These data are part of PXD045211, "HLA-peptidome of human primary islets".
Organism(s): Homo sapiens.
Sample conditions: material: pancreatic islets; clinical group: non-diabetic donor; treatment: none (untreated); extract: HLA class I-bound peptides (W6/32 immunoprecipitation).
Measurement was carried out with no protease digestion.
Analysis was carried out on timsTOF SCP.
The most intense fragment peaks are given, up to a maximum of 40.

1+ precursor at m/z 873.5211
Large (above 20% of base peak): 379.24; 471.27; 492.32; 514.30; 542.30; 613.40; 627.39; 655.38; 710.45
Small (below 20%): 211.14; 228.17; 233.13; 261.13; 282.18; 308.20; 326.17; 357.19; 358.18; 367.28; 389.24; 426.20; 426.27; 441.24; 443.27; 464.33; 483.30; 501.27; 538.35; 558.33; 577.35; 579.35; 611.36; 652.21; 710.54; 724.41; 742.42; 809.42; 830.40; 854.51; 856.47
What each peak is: 613.40 y6, 710.45 y7, 261.13 b2, 358.18 b3, 471.27 b4, 542.30 b5, 655.38 b6, 742.42 b7, 724.41 b7-H2O, 233.13 a2, 443.27 a4, 514.30 a5, 627.39 a6, 856.47 parent-NH3, 211.14 PL internal, 282.18 PLA internal, 308.20 PPL internal, 379.24 PPLA internal, 492.32 PPLAI internal, 579.35 PPLAIS internal
Ranked matches:
- YPPLAISL, probability 99%
Mods: none
Monoisotopic mass: 872.5008 Da
Error: +15.0 ppm
Backbone bonds with an ion: 7 of 7
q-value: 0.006
Protein's organism: Homo sapiens
Precursor neutral mass: 872.514 Da